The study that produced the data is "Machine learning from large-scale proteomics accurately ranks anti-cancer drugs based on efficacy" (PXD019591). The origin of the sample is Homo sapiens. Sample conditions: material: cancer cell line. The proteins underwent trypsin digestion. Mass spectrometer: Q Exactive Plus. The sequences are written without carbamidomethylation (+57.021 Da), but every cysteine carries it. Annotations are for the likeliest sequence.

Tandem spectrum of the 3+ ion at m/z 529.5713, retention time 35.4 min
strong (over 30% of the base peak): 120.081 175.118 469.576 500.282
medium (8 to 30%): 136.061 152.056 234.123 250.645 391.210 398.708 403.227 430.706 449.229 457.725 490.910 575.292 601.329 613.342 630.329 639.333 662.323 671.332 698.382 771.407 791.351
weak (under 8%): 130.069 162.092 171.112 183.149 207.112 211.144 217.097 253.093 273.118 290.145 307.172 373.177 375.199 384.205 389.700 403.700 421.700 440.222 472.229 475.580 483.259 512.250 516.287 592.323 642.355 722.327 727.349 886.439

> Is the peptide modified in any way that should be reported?
Yep: oxidation on M6 and phosphorylation on S7.

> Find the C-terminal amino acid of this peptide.
Arginine (R).

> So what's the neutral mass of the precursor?
1585.692 Da, calculated as (m/z − 1.00728) × 3.

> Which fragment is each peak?
175.118 -> y1, 290.145 -> y2, 403.227 -> y3, 500.282 -> y4, 250.645 -> y4++, 601.329 -> y5, 698.382 -> y6, 391.210 -> b3, 575.292 -> b5, 722.327 -> b6, 273.118 -> y2-NH3, 483.259 -> y4-NH3, 384.205 -> y7-H3PO4++, 457.725 -> y8-H3PO4++, 671.332 -> y12-H3PO4++, 217.097 -> b2-H2O, 791.351 -> b7-H3PO4, 207.112 -> a2, 183.149 -> PL-CO internal, 211.144 -> PL internal, 120.081 -> F immonium

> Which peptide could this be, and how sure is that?
FSRPSM[Oxidation]S[Phospho]PTPLDR
Estimated probability: 99%

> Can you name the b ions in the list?
b3, b5 and b6.

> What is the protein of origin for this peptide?
Serine/arginine repetitive matrix protein 2 (SRRM2, Q9UQ35), residues 2117 to 2129.

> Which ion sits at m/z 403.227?
m/z 403.227 corresponds to y3, i.e. the last 3 residues (LDR), charge 1+.

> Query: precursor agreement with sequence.
Theoretical m/z = 529.5726, thus error = -2.5 ppm.